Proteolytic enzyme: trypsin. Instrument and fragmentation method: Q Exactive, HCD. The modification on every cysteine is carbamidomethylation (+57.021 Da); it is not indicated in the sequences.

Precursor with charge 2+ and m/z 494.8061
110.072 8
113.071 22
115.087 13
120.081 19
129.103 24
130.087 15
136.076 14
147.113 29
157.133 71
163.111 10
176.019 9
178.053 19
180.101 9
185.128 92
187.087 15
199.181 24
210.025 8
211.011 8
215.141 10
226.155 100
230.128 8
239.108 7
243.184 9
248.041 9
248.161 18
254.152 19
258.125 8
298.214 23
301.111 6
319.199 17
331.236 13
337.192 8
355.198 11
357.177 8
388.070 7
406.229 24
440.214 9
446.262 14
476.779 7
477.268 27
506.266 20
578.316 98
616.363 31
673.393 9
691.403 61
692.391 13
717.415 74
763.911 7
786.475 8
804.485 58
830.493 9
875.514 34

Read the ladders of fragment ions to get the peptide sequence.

The precursor has m/z 494.8061 and charge 2+, which gives a neutral mass of 987.598 Da.

From a start of water plus a proton (19.018), the y ions read from the C-terminal end:
y1 147.113: +128.095 = K
y2 248.161: +101.048 = T
y3 319.199: +71.038 = A
y4 406.229: +87.030 = S
y5 477.268: +71.039 = A
y6 578.316: +101.048 = T
y7 691.403: +113.087 = L/I
y8 804.485: +113.082 = L/I
y9 875.514: +71.029 = A
Step from the final y ion to the whole peptide (MH+): 113.09 = L/I

The b series goes from the N-terminus, and its starting value is a proton (1.007):
b2 185.128: +184.121 = a gap consistent with A + L/I
b3 298.214: +113.086 = L/I

Match = LALLTASATK, mass (calc.) = 987.596 Da. Note that the steps do not separate L from I.

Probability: 99%
Identified fragments: 147.113 = y1+, 248.161 = y2+, 319.199 = y3+, 406.229 = y4+, 477.268 = y5+, 578.316 = y6+, 691.403 = y7+, 804.485 = y8+, 875.514 = y9+, 185.128 = b2+, 298.214 = b3+, 129.103 = y1-H2O+, 130.087 = y1-NH3+, 673.393 = y7-H2O+, 786.475 = y8-H2O+, 157.133 = a2+, 215.141 = internal LT